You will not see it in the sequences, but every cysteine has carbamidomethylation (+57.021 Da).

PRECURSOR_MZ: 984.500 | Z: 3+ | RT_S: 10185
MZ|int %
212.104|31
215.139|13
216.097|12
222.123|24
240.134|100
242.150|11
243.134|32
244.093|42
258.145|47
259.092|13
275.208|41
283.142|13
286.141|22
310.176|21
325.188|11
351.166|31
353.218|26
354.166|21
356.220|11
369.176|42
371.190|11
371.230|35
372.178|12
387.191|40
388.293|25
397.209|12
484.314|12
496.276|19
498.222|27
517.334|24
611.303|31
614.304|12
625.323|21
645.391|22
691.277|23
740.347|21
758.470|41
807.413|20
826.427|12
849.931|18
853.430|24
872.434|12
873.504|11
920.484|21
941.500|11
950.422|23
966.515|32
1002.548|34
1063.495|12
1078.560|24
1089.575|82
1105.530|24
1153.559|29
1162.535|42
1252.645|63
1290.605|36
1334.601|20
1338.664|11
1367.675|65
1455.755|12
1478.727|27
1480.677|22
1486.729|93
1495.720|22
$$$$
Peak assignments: 240.134 [b2-H2O], 1089.575 [y9], 1367.675 [y11], 1252.645 [y10], 258.145 [b2], 369.176 [b3-H2O], 244.093 [int QD], 758.470 [y6], 275.208 [y2], 387.191 [b3], 371.230 [y6-NH3++], 1002.548 [y8], 966.515 [b8-H2O], 243.134 [int EL], 611.303 [b5-H2O], 1153.559 [b19++], 498.222 [b4-H2O], 388.293 [y3], 853.430 [b7-H2O], 517.334 [y4], 645.391 [y5], 1495.720 [y12], 354.166 [int EEL-H2O], 740.347 [b6-H2O], 849.931 [b14++], 259.092 [int EE], 215.139 [int EL-CO], 216.097 [int QD-CO], 372.178 [int EEL], 484.314 [int ELLK], 1455.755 [b12], 371.190 [int LQE], 1338.664 [b22++], 873.504 [y7], 242.150 [int LQ], 356.220 [int LEL]
ID: EKEELELLKEDVQDYSEDLQEIKK selected as M+1 - 0.90
Modified residues: none
Formula: C128H208N30O49
Calculated mass: 2949.4706 Da
Intensity explained: 62%
Cleavages seen: 13 of 23
From protein: Mitochondrial proton/calcium exchanger protein (LETM1, O95202)
Location: 565-588
Residues whose order the peaks leave open: E1-K2, E4-V12

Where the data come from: organism=Homo sapiens. The protease used was trypsin. These are HCD spectra.